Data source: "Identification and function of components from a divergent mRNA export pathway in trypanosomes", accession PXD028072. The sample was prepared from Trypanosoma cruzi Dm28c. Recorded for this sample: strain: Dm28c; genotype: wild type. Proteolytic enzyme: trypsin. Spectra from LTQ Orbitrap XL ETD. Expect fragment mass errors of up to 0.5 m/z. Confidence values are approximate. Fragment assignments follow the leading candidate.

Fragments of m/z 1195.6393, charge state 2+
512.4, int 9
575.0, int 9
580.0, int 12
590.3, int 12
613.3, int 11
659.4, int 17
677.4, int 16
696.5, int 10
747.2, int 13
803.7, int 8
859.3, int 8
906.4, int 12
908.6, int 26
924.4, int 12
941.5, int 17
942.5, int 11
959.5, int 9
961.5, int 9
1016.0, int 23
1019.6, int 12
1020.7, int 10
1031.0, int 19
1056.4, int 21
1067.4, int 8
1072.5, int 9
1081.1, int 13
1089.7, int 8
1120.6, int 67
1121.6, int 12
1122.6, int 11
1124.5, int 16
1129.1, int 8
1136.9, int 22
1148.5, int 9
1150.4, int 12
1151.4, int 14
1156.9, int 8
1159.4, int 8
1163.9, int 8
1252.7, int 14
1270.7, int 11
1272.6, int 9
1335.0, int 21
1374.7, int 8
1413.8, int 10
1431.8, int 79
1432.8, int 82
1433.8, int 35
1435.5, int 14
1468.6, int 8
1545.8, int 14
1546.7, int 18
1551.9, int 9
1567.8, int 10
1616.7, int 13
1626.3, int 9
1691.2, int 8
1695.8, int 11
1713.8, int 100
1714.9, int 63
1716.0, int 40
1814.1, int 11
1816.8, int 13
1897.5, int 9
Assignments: y8 906.4; y9 1019.6; y10 1120.6; y13 1431.8; y14 1545.8; y15 1616.7; y16 1713.8; y19^2 1016.0; y20^2 1089.7; b6 677.4; b9 959.5; b10 1056.4; b12 1270.7; b17 1814.1; y13-H2O 1413.8; b6-H2O 659.4; b9-H2O 941.5; b12-H2O 1252.7; b15-H2O 1567.8; y10+i 1121.6; y13+i 1432.8; y16+i 1714.9
Match: LVFSETPANPTLTLTDLTELSK
P(correct): 99%
Mods: none
Calculated mass: 2389.2628 Da
Precursor mass error: +0.5 ppm
Matched intensity: 54%
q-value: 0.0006
Protein match: plant cystathionine gamma-synthase (TCDM_00169, V5DUQ5)
Residues: 162-183
Residues the ladder does not order: L1-V2, S4-T6, T11-L12, T15-L17, T18-K22